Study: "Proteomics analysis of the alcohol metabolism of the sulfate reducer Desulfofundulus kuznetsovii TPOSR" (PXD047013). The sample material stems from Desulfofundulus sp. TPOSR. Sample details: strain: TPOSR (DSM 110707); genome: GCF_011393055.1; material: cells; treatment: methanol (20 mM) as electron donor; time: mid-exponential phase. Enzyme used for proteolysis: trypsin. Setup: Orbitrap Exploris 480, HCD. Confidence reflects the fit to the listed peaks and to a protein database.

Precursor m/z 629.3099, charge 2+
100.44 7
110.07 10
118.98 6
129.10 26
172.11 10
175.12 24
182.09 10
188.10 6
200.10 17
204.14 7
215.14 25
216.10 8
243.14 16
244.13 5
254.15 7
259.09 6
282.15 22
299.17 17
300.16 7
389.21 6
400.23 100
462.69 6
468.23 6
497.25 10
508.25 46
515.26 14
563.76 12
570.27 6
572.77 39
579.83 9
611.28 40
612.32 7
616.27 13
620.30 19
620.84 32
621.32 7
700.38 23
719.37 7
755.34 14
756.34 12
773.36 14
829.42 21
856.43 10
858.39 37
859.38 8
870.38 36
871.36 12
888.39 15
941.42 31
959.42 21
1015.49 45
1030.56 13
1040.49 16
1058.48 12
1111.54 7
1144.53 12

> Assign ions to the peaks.
175.12: y1; 400.23: y3; 515.26: y4; 700.38: y6; 829.42: y7; 1015.49: y9; 508.25: y9^2; 1144.53: y10; 572.77: y10^2; 243.14: b2; 300.16: b3; 858.39: b8; 497.25: y4-H2O; 563.76: y10-H2O^2; 282.15: b3-H2O; 215.14: a2; 620.30: parent-H2O^2; 244.13: internal KD; 259.09: internal EE

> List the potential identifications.
1. IEGEEGKDPQR 99%

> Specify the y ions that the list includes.
y1, y3, y4, y6, y7, y9 and y10.

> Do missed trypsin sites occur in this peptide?
Yes, 1: after K7.